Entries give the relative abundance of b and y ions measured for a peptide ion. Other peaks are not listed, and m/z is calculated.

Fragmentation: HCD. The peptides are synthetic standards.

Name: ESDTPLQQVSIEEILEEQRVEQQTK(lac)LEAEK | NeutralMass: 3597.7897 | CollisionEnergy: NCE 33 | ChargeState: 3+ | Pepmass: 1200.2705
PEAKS
Peak: 1301.166, Intensity: 100 = y21++; Peak: 476.235, Intensity: 84 = y4; Peak: 347.193, Intensity: 65 = y3
Peak: 217.082, Intensity: 59 = b2; Peak: 589.319, Intensity: 59 = y5; Peak: 147.113, Intensity: 42 = y1
Peak: 1201.108, Intensity: 41 = y19++; Peak: 433.157, Intensity: 40 = b4; Peak: 1136.587, Intensity: 39 = y18++
Peak: 276.155, Intensity: 32 = y2; Peak: 332.109, Intensity: 32 = b3; Peak: 890.483, Intensity: 26 = y7

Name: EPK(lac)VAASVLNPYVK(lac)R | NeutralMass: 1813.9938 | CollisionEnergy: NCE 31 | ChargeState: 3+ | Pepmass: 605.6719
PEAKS
Peak: 734.420, Intensity: 100 = y5; Peak: 367.713, Intensity: 33 = y5++; Peak: 848.462, Intensity: 24 = y6
Peak: 637.367, Intensity: 23 = y4; Peak: 474.303, Intensity: 19 = y3; Peak: 175.119, Intensity: 18 = y1
Peak: 755.393, Intensity: 14 = b7; Peak: 375.235, Intensity: 10 = y2; Peak: 668.361, Intensity: 8 = b6
Peak: 427.219, Intensity: 7 = b3; Peak: 597.324, Intensity: 6 = b5; Peak: 961.547, Intensity: 5 = y7
Peak: 481.277, Intensity: 4 = y7++; Peak: 854.462, Intensity: 4 = b8; Peak: 541.298, Intensity: 4 = b10++
Peak: 526.287, Intensity: 2 = b4; Peak: 227.103, Intensity: 2 = b2; Peak: 671.356, Intensity: 1 = b12++
Peak: 967.546, Intensity: 1 = b9; Peak: 214.113, Intensity: 1 = b3++; Peak: 424.735, Intensity: 1 = y6++
Peak: 1147.647, Intensity: 1 = y9; Peak: 1060.615, Intensity: 1 = y8; Peak: 1218.684, Intensity: 1 = y10
Peak: 1081.589, Intensity: 1 = b10; Peak: 319.187, Intensity: 1 = y4++; Peak: 334.684, Intensity: 1 = b6++

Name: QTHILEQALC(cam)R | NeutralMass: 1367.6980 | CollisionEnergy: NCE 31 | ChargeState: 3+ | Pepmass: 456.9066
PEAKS
Peak: 175.119, Intensity: 100 = y1; Peak: 448.234, Intensity: 61 = y3; Peak: 519.271, Intensity: 45 = y4
Peak: 335.150, Intensity: 34 = y2; Peak: 776.372, Intensity: 18 = y6; Peak: 722.383, Intensity: 16 = b6
Peak: 647.329, Intensity: 13 = y5; Peak: 593.341, Intensity: 12 = b5; Peak: 367.172, Intensity: 12 = b3
Peak: 297.174, Intensity: 8 = b5++; Peak: 480.257, Intensity: 7 = b4; Peak: 260.139, Intensity: 5 = y4++
Peak: 230.114, Intensity: 4 = b2; Peak: 850.442, Intensity: 4 = b7; Peak: 324.168, Intensity: 3 = y5++
Peak: 224.620, Intensity: 3 = y3++; Peak: 889.456, Intensity: 3 = y7; Peak: 570.303, Intensity: 2 = y9++
Peak: 461.243, Intensity: 1 = b8++

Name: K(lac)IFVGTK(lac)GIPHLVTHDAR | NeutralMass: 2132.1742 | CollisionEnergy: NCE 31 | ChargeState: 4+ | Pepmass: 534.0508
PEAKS
Peak: 175.119, Intensity: 100 = y1; Peak: 523.281, Intensity: 87 = y9++; Peak: 246.156, Intensity: 56 = y2
Peak: 608.333, Intensity: 38 = y11++; Peak: 787.426, Intensity: 34 = y14++; Peak: 314.207, Intensity: 31 = b2
Peak: 599.290, Intensity: 28 = y5; Peak: 708.391, Intensity: 26 = y12++; Peak: 811.442, Intensity: 26 = y7
Peak: 698.358, Intensity: 23 = y6; Peak: 461.276, Intensity: 23 = b3; Peak: 349.189, Intensity: 16 = y9+++
Peak: 1045.554, Intensity: 15 = y9; Peak: 474.754, Intensity: 15 = y8++; Peak: 506.279, Intensity: 10 = y13+++
Peak: 479.282, Intensity: 9 = b12+++; Peak: 617.366, Intensity: 8 = b5; Peak: 498.242, Intensity: 8 = y4
Peak: 488.279, Intensity: 6 = b8++; Peak: 560.344, Intensity: 6 = b4; Peak: 718.413, Intensity: 5 = b6
Peak: 718.419, Intensity: 5 = b12++; Peak: 406.225, Intensity: 5 = y7++; Peak: 948.501, Intensity: 5 = y8
Peak: 836.960, Intensity: 4 = y15++; Peak: 975.551, Intensity: 4 = b8; Peak: 558.309, Intensity: 4 = y15+++
Peak: 472.597, Intensity: 3 = y12+++; Peak: 181.095, Intensity: 3 = y3++; Peak: 249.625, Intensity: 3 = y4++
Peak: 918.529, Intensity: 1 = b7; Peak: 359.710, Intensity: 1 = b6++; Peak: 309.186, Intensity: 1 = b5++
Peak: 593.348, Intensity: 1 = b10++; Peak: 316.839, Intensity: 1 = y8+++; Peak: 1215.659, Intensity: 1 = y11
Peak: 758.915, Intensity: 1 = y13++

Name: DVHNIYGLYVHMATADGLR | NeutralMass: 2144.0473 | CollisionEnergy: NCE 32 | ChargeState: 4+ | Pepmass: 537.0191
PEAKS
Peak: 466.204, Intensity: 100 = b4; Peak: 579.289, Intensity: 95 = b5; Peak: 486.240, Intensity: 75 = y9++
Peak: 703.373, Intensity: 74 = y7; Peak: 345.224, Intensity: 73 = y3; Peak: 702.359, Intensity: 72 = y13++
Peak: 834.414, Intensity: 58 = y8; Peak: 971.473, Intensity: 42 = y9; Peak: 617.306, Intensity: 40 = y11++
Peak: 460.251, Intensity: 31 = y4; Peak: 352.162, Intensity: 30 = b3; Peak: 400.190, Intensity: 27 = b7++
Peak: 799.373, Intensity: 26 = b7; Peak: 632.336, Intensity: 25 = y6; Peak: 531.289, Intensity: 25 = y5
Peak: 175.119, Intensity: 19 = y1; Peak: 535.774, Intensity: 16 = y10++; Peak: 673.848, Intensity: 10 = y12++
Peak: 1070.541, Intensity: 10 = y10; Peak: 742.352, Intensity: 9 = b6; Peak: 656.328, Intensity: 7 = b11++
Peak: 721.848, Intensity: 6 = b12++; Peak: 912.457, Intensity: 6 = b8; Peak: 215.103, Intensity: 5 = b2
Peak: 783.890, Intensity: 4 = y14++; Peak: 288.203, Intensity: 3 = y2; Peak: 290.148, Intensity: 3 = b5++
Peak: 371.680, Intensity: 2 = b6++; Peak: 1174.589, Intensity: 2 = b10; Peak: 757.366, Intensity: 2 = b13++
Peak: 644.325, Intensity: 2 = y17+++; Peak: 522.929, Intensity: 2 = y14+++; Peak: 1233.604, Intensity: 1 = y11
Peak: 266.148, Intensity: 1 = y5++; Peak: 807.890, Intensity: 1 = b14++; Peak: 897.454, Intensity: 1 = y16++
Peak: 1311.648, Intensity: 1 = b11; Peak: 449.568, Intensity: 1 = y12+++; Peak: 316.672, Intensity: 1 = y6++
Peak: 505.247, Intensity: 1 = b13+++; Peak: 1075.521, Intensity: 1 = b9; Peak: 230.629, Intensity: 1 = y4++
Peak: 1403.710, Intensity: 1 = y13

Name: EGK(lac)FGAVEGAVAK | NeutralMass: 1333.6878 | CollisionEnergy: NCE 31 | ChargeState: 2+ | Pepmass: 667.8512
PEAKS
Peak: 387.187, Intensity: 100 = b3; Peak: 147.113, Intensity: 72 = y1; Peak: 801.446, Intensity: 69 = y9
Peak: 574.320, Intensity: 61 = y6; Peak: 948.515, Intensity: 46 = y10; Peak: 673.388, Intensity: 31 = y7
Peak: 591.277, Intensity: 30 = b5; Peak: 218.150, Intensity: 29 = y2; Peak: 317.218, Intensity: 28 = y3
Peak: 445.277, Intensity: 27 = y5; Peak: 187.071, Intensity: 21 = b2; Peak: 534.256, Intensity: 19 = b4
Peak: 744.425, Intensity: 15 = y8; Peak: 662.314, Intensity: 8 = b6; Peak: 388.255, Intensity: 5 = y4
Peak: 574.819, Intensity: 3 = y11++; Peak: 1018.484, Intensity: 2 = b10

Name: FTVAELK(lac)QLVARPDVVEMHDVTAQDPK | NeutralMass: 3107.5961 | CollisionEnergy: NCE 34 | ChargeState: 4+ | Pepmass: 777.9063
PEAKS
Peak: 244.166, Intensity: 100 = y2; Peak: 249.123, Intensity: 23 = b2; Peak: 873.431, Intensity: 12 = y8
Peak: 1224.631, Intensity: 12 = y21++; Peak: 1004.002, Intensity: 10 = y18++; Peak: 147.113, Intensity: 10 = y1
Peak: 659.336, Intensity: 9 = y6; Peak: 1124.573, Intensity: 8 = y20++; Peak: 1010.490, Intensity: 8 = y9
Peak: 921.144, Intensity: 7 = y24+++; Peak: 505.749, Intensity: 7 = y9++; Peak: 758.404, Intensity: 7 = y7
Peak: 1060.544, Intensity: 6 = y19++; Peak: 348.192, Intensity: 6 = b3; Peak: 954.468, Intensity: 5 = y17++
Peak: 817.430, Intensity: 5 = b21+++; Peak: 558.288, Intensity: 4 = y5; Peak: 854.451, Intensity: 4 = y22+++
Peak: 816.757, Intensity: 4 = y21+++; Peak: 897.465, Intensity: 4 = y23+++; Peak: 571.269, Intensity: 4 = y10++
Peak: 1270.573, Intensity: 3 = y11; Peak: 419.229, Intensity: 3 = b4; Peak: 918.949, Intensity: 3 = y16++
Peak: 359.193, Intensity: 2 = y3; Peak: 750.051, Intensity: 2 = y20+++; Peak: 1141.531, Intensity: 2 = y10
Peak: 487.251, Intensity: 2 = y4; Peak: 954.167, Intensity: 1 = y25+++; Peak: 669.670, Intensity: 1 = y18+++
Peak: 636.648, Intensity: 1 = y17+++

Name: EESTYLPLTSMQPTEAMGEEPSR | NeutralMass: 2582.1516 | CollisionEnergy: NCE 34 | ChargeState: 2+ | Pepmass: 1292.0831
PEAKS
Peak: 1203.531, Intensity: 100 = y11; Peak: 1860.847, Intensity: 74 = y17; Peak: 1549.662, Intensity: 29 = y14
Peak: 359.204, Intensity: 28 = y3; Peak: 876.388, Intensity: 26 = y8; Peak: 1331.590, Intensity: 18 = y12
Peak: 488.246, Intensity: 17 = y4; Peak: 1650.710, Intensity: 17 = y15; Peak: 1462.630, Intensity: 15 = y13
Peak: 674.310, Intensity: 14 = y6; Peak: 805.351, Intensity: 12 = y7; Peak: 259.092, Intensity: 10 = b2
Peak: 175.119, Intensity: 10 = y1; Peak: 610.235, Intensity: 8 = b5; Peak: 346.124, Intensity: 7 = b3
Peak: 1973.931, Intensity: 6 = y18; Peak: 723.320, Intensity: 5 = b6; Peak: 447.172, Intensity: 5 = b4
Peak: 1106.478, Intensity: 5 = y10; Peak: 1005.431, Intensity: 5 = y9; Peak: 617.289, Intensity: 4 = y5
Peak: 1763.794, Intensity: 4 = y16; Peak: 930.927, Intensity: 2 = y17++

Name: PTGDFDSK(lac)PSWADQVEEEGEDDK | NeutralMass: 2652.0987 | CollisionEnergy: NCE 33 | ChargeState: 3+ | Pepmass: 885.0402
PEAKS
Peak: 950.359, Intensity: 100 = y8; Peak: 563.231, Intensity: 74 = y5; Peak: 633.251, Intensity: 72 = b6
Peak: 147.113, Intensity: 52 = y1; Peak: 371.156, Intensity: 52 = b4; Peak: 920.400, Intensity: 52 = b8
Peak: 377.167, Intensity: 43 = y3; Peak: 262.140, Intensity: 41 = y2; Peak: 1049.427, Intensity: 40 = y9
Peak: 821.316, Intensity: 38 = y7; Peak: 1363.550, Intensity: 37 = y12; Peak: 1292.512, Intensity: 36 = y11
Peak: 692.273, Intensity: 32 = y6; Peak: 720.284, Intensity: 25 = b7

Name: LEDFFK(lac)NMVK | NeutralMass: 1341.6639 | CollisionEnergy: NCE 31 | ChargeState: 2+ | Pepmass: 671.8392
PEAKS
Peak: 243.134, Intensity: 100 = b2; Peak: 1100.544, Intensity: 87 = y8; Peak: 358.161, Intensity: 65 = b3
Peak: 838.449, Intensity: 59 = y6; Peak: 491.265, Intensity: 41 = y4; Peak: 147.113, Intensity: 40 = y1
Peak: 691.381, Intensity: 38 = y5; Peak: 985.518, Intensity: 33 = y7; Peak: 1229.587, Intensity: 24 = y9
Peak: 246.181, Intensity: 18 = y2; Peak: 493.262, Intensity: 12 = y7++; Peak: 377.222, Intensity: 11 = y3
Peak: 505.229, Intensity: 5 = b4; Peak: 652.298, Intensity: 4 = b5; Peak: 419.728, Intensity: 3 = y6++
Peak: 966.457, Intensity: 3 = b7; Peak: 852.414, Intensity: 2 = b6; Peak: 615.297, Intensity: 1 = y9++
Peak: 483.732, Intensity: 1 = b7++

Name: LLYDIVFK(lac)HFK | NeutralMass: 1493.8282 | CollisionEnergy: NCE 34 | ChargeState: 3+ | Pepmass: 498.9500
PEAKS
Peak: 778.425, Intensity: 100 = y5; Peak: 877.493, Intensity: 73 = y6; Peak: 431.240, Intensity: 61 = y3
Peak: 1105.604, Intensity: 39 = y8; Peak: 631.356, Intensity: 34 = y4; Peak: 990.577, Intensity: 28 = y7
Peak: 227.175, Intensity: 25 = b2; Peak: 294.181, Intensity: 20 = y2; Peak: 147.113, Intensity: 15 = y1
Peak: 634.837, Intensity: 15 = y9++; Peak: 439.250, Intensity: 14 = y6++; Peak: 495.792, Intensity: 11 = y7++
Peak: 553.306, Intensity: 10 = y8++; Peak: 505.266, Intensity: 8 = b4; Peak: 389.716, Intensity: 7 = y5++